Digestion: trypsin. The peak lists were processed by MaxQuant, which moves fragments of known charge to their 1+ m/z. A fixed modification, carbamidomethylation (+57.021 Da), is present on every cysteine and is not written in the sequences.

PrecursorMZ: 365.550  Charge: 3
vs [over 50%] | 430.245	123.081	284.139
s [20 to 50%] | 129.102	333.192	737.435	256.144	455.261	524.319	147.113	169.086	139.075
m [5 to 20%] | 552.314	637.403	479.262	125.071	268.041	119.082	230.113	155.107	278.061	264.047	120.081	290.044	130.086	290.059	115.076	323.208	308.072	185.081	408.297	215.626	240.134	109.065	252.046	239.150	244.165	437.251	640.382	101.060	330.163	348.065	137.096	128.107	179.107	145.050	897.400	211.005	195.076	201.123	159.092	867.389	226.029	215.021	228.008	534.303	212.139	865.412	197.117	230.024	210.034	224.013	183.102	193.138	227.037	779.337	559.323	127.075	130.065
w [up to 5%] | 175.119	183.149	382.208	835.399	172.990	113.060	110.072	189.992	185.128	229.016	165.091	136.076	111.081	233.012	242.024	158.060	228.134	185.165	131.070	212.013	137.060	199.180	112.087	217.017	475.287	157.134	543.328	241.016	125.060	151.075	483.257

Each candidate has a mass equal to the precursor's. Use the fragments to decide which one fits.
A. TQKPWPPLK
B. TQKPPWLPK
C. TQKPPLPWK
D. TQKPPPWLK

C, i.e. TQKPPLPWK. The b and y ion matches total 6 for A, 9 for B, 11 for C and 8 for D.

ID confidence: confident, 99%
Peak annotations:
m/z 129.102: y1-18
m/z 130.086: y1-17
m/z 147.113: y1
m/z 159.092: immonium W
m/z 215.626: y3(2+)
m/z 228.134: b4(2+)
m/z 230.113: b2
m/z 323.208: internal KPP
m/z 333.192: y2
m/z 430.245: y3
m/z 437.251: b4-18
m/z 455.261: b4
m/z 524.319: a5
m/z 534.303: b5-18
m/z 543.328: y4
m/z 552.314: b5
m/z 640.382: y5
m/z 737.435: y6